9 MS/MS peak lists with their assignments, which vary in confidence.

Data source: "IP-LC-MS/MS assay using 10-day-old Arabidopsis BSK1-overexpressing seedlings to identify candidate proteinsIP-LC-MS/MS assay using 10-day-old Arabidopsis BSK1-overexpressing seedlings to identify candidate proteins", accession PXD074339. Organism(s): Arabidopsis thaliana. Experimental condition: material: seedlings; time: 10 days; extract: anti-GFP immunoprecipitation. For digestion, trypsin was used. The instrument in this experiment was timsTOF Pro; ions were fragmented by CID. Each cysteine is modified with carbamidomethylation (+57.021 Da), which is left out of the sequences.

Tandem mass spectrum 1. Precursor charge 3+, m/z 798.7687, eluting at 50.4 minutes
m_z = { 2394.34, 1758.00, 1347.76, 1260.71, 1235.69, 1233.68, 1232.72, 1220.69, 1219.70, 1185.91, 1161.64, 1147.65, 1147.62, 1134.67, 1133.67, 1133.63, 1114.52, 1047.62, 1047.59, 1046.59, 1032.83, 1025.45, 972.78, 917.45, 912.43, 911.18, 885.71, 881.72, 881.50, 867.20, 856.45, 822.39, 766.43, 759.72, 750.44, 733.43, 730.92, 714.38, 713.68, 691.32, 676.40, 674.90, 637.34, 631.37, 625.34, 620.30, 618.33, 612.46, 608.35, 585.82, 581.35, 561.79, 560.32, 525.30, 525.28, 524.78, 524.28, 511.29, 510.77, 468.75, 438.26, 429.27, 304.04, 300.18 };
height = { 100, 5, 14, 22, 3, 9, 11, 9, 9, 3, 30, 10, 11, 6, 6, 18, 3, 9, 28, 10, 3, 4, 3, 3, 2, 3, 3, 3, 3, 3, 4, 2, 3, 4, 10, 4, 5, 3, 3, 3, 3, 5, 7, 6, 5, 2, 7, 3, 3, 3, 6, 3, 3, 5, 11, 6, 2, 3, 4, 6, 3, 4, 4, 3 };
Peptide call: VDRFSKSDIIVSPSILSANFAK [0.60] / other [0.40]
Fragment matches: {"524.78": "b9^2", "608.35": "y12-H2O^2", "637.34": "y6", "714.38": "b13-NH3^2", "917.45": "b8-H2O", "1047.59": "y10", "1161.64": "b10", "1232.72": "a11", "1260.71": "b11", "1758.00": "b16", "2394.34": "precursor"}

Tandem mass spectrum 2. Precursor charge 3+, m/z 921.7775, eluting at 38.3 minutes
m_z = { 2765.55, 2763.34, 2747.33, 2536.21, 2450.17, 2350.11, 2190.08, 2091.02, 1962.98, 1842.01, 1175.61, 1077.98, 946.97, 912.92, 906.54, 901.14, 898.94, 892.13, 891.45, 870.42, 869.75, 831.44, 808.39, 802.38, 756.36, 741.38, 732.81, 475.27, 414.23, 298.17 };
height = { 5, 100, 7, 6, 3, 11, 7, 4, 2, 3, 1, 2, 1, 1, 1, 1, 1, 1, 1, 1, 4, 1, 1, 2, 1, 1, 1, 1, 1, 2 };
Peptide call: GVASVCVEDWNNRKEFVCTVTHR [0.90]
Backbone bonds with an ion: 7 of 22
Fragment matches: {"298.17": "y5-H2O^2", "414.23": "b5", "756.36": "y6-NH3", "802.38": "b8", "808.39": "b14^2", "869.75": "y21^3", "2091.02": "y16", "2190.08": "y17", "2350.11": "y18", "2536.21": "y20", "2763.34": "precursor"}

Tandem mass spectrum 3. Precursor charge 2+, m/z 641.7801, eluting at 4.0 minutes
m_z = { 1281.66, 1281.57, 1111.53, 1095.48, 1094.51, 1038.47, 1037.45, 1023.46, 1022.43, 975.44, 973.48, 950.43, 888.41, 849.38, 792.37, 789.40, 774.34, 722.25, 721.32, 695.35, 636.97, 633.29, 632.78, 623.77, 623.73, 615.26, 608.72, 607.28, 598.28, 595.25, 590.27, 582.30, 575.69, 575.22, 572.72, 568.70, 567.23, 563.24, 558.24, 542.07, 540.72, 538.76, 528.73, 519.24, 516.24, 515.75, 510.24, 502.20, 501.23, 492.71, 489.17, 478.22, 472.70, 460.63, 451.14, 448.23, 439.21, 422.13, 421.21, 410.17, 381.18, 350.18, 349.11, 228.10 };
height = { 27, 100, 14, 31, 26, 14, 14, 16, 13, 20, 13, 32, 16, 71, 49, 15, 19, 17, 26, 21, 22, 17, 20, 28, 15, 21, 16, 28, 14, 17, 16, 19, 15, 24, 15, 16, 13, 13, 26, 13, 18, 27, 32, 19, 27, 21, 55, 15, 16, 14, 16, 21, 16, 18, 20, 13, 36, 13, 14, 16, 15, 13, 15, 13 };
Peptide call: STGSTGANEESSR [0.90]
Backbone bonds with an ion: 7 of 12
Fragment matches: {"478.22": "y4", "519.24": "y10^2", "607.28": "y5", "632.78": "precursor-H2O^2", "721.32": "y6", "774.34": "y7-H2O", "792.37": "y7", "849.38": "y8", "950.43": "y9", "1037.45": "y10"}

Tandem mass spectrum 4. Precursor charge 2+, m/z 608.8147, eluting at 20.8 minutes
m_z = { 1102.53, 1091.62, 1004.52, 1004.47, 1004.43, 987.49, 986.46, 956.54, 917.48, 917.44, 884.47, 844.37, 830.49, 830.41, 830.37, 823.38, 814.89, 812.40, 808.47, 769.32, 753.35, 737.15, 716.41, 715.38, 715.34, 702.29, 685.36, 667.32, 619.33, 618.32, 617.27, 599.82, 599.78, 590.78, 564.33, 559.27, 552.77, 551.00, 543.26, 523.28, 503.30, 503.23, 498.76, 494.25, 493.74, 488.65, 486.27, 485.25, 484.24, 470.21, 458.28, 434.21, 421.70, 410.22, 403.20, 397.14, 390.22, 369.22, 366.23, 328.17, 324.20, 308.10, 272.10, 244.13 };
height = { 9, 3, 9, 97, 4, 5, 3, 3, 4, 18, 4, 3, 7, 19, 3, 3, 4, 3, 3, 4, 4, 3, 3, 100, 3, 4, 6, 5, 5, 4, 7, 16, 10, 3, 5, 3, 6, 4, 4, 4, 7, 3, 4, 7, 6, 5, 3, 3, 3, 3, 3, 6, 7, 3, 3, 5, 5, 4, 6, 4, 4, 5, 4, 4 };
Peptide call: LVSSDPDLSQR [0.90] / LVSSDPDISQR [0.10]
Backbone bonds with an ion: 7 of 10
Fragment matches (top candidate): {"369.22": "b4-H2O", "390.22": "y3", "484.24": "b5-H2O", "486.27": "y4-NH3", "493.74": "y9-H2O^2", "503.30": "y4", "599.82": "precursor-H2O^2", "618.32": "y5", "715.38": "y6", "812.40": "y7-H2O", "830.41": "y7", "917.44": "y8", "986.46": "y9-H2O", "1004.47": "y9"}

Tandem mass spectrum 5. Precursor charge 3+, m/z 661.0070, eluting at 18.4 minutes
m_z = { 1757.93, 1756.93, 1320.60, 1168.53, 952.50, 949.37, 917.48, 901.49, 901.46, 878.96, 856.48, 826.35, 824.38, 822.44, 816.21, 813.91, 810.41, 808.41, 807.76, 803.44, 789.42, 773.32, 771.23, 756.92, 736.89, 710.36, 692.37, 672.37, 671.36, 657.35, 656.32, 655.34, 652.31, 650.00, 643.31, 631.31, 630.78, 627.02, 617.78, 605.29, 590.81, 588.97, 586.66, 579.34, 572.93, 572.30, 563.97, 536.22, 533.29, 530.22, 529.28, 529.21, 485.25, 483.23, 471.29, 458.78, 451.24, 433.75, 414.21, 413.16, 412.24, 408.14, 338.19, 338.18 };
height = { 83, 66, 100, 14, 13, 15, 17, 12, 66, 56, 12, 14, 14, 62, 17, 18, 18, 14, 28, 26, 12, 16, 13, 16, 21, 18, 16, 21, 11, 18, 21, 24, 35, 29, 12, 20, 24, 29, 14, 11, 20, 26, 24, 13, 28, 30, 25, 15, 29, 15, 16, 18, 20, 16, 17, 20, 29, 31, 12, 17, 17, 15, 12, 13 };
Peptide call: SHLGNEWKKPFAGSSHAK [0.90]
Backbone bonds with an ion: 9 of 17
Fragment matches: {"338.18": "b3", "451.24": "y9^2", "529.28": "y5", "655.34": "precursor-NH3^3", "657.35": "y7", "672.37": "y12^2", "736.89": "y13^2", "813.91": "b15^2", "822.44": "y15^2", "824.38": "b7", "878.96": "y16^2", "901.46": "y9", "1756.93": "y16", "1757.93": "y16 isotope"}

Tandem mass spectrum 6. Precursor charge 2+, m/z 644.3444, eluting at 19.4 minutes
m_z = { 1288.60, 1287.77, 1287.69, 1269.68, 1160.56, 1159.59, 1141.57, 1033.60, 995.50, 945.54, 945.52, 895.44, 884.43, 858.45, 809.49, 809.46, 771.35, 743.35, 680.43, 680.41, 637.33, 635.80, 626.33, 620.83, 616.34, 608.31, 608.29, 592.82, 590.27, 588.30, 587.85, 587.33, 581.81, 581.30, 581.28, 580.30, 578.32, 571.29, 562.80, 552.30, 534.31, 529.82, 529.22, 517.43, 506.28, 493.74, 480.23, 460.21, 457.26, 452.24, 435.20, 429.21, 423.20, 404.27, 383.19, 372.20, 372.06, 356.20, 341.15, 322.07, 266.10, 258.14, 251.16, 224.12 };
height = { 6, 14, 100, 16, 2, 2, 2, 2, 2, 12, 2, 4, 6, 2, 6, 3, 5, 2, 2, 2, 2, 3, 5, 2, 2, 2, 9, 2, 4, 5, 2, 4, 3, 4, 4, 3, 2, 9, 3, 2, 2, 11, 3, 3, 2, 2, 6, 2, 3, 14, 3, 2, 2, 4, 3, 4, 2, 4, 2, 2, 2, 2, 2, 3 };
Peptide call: GGDLHQYLKEK [0.90]
Backbone bonds with an ion: 8 of 10
Fragment matches: {"258.14": "y2-H2O", "480.23": "b5", "529.82": "y8^2", "571.29": "b10^2", "578.32": "y9-H2O^2", "587.33": "y9^2", "590.27": "b6-H2O", "608.29": "b6", "680.41": "y5", "743.35": "a7", "771.35": "b7", "884.43": "b8", "945.52": "y7", "995.50": "b9-NH3", "1141.57": "b10", "1287.69": "precursor"}

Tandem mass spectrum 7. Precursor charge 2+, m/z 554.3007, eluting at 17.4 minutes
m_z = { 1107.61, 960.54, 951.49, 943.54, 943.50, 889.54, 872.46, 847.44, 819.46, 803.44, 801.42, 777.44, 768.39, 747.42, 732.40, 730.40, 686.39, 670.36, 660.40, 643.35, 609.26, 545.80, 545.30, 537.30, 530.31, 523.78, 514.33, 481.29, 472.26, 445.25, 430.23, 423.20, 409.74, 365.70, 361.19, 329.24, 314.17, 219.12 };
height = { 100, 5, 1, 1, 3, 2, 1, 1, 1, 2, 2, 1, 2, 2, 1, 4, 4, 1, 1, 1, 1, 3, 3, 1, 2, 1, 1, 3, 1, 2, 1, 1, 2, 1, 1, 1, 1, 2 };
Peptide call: FAAASESLRR [0.90]
Backbone bonds with an ion: 4 of 9
Fragment matches: {"219.12": "b2", "361.19": "b4", "365.70": "y6-NH3^2", "445.25": "y8^2", "472.26": "y9-NH3^2", "545.30": "precursor-H2O^2", "545.80": "precursor-NH3^2", "643.35": "y5-NH3", "660.40": "y5", "730.40": "y6-NH3", "747.42": "y6", "801.42": "y7-NH3", "872.46": "y8-NH3", "943.50": "y9-NH3", "960.54": "y9", "1107.61": "precursor"}

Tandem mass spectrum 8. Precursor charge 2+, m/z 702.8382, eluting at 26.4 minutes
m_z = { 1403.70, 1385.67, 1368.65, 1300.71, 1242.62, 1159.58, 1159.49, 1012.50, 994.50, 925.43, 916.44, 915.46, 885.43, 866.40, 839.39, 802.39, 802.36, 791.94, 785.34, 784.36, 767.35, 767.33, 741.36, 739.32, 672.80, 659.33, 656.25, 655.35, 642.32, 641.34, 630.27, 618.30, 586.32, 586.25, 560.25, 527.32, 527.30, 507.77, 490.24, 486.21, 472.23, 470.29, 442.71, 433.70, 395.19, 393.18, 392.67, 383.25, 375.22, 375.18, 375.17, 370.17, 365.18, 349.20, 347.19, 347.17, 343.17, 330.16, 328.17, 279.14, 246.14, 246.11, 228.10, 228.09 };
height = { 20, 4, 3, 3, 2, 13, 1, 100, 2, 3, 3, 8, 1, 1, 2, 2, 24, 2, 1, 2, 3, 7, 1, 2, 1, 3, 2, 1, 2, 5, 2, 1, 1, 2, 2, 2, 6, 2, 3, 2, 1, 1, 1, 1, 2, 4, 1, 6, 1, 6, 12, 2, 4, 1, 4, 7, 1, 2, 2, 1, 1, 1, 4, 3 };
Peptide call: SGTFPLCDGSHVK [0.99]
Backbone bonds with an ion: 10 of 12
Fragment matches: {"228.10": "b3-H2O", "246.11": "b3", "365.18": "a4", "375.17": "b4-H2O", "383.25": "y3", "392.67": "y7-H2O^2", "393.18": "b4", "470.29": "y4", "486.21": "int PLCD", "490.24": "b5", "527.30": "y5", "630.27": "int PLCDGS", "642.32": "y6", "659.33": "y12^2", "784.36": "y7-H2O", "785.34": "y7-NH3", "802.36": "y7", "915.46": "y8", "994.50": "y9-H2O", "1012.50": "y9", "1159.49": "b11", "1159.58": "y10", "1242.62": "y11-H2O"}

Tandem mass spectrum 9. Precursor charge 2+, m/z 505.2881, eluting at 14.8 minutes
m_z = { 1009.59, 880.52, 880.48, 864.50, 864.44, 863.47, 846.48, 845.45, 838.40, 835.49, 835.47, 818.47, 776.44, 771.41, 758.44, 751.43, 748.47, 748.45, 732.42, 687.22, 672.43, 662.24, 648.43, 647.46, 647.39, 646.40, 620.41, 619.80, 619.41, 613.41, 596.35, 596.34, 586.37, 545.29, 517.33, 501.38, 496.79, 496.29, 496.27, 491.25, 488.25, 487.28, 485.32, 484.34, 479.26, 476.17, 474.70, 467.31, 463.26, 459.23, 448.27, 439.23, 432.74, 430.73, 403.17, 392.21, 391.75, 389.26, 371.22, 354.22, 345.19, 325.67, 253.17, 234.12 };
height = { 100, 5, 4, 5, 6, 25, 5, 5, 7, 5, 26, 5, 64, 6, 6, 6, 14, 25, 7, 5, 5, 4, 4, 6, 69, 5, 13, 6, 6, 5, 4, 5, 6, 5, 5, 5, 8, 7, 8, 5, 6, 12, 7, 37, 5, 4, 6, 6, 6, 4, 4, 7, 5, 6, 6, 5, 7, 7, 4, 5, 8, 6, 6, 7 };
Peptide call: IRTIYESK [0.75] / other [0.25]
Fragment matches: {"253.17": "b2-NH3", "354.22": "b3-NH3", "496.29": "precursor-H2O^2", "647.39": "b5", "776.44": "b6", "835.47": "a7", "845.45": "b7-H2O", "863.47": "b7"}